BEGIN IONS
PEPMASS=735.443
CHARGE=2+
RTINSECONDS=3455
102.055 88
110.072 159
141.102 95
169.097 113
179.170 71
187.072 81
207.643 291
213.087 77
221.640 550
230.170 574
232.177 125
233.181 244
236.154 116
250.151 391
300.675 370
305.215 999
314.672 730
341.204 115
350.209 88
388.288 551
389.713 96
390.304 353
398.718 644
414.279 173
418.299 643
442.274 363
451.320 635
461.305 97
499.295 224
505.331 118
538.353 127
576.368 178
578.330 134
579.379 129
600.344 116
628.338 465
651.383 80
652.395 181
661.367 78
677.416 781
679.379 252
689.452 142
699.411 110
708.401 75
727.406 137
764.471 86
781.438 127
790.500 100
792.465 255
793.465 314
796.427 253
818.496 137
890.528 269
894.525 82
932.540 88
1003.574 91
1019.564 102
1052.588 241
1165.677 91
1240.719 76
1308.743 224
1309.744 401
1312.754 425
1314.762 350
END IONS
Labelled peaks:
tag ion: 305.215
b1: 418.299
y1: 451.320
a1: 390.304
y7: 1052.588
y3: 652.395
b3: 576.368
b4: 689.452
b5: 818.496
y4: 781.438
y2: 538.353
b2: 505.331
b7: 1019.564
a5: 790.500
b6: 932.540
E immonium: 102.055
y5: 894.525
Candidate: (tmtpro)-ISALENSK(tmtpro) [very high, 99%]
PTMs: a TMTpro tag on the N-terminus and a TMTpro tag on K8 | Calculated mass: 1468.8746 Da | Intensity explained: 27% | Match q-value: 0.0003 | Organism: Homo sapiens

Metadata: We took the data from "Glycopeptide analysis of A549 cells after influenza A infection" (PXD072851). Cleavage enzyme: trypsin. For these spectra the fragmentation method was HCD.